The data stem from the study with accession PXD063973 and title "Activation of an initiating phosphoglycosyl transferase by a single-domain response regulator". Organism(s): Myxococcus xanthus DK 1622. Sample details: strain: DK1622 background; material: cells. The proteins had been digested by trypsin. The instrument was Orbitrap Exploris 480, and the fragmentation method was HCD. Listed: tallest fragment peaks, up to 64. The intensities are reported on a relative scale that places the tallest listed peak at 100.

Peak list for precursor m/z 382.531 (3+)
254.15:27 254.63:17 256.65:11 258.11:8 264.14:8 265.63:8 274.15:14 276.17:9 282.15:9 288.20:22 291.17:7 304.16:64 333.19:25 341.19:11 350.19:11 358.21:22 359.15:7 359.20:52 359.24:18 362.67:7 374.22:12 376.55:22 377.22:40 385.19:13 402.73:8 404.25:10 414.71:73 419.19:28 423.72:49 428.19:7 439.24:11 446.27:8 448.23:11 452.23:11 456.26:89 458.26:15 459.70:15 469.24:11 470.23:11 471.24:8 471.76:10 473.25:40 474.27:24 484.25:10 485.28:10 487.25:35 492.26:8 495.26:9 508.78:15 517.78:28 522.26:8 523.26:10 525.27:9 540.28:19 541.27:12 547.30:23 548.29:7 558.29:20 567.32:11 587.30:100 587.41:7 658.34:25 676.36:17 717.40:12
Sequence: EAVEGLKDER (prob. 99%)
Elemental formula: C47H80N14O19 | Calculated mass: 1144.5724 Da | Share of listed intensity explained: 29% | Cleavages seen: 7 of 9 | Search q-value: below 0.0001 | Stretches of unproven order: G5-L6, E9-R10
Peak labels: 414.71 is y7-18^2, 304.16 is y2, 359.20 is y6^2, 423.72 is y7^2, 473.25 is y8^2, 419.19 is y3, 508.78 is y9^2, 274.15 is y4^2, 717.40 is y6, 350.19 is y6-18^2, 282.15 is b3-18, 265.63 is y4-17^2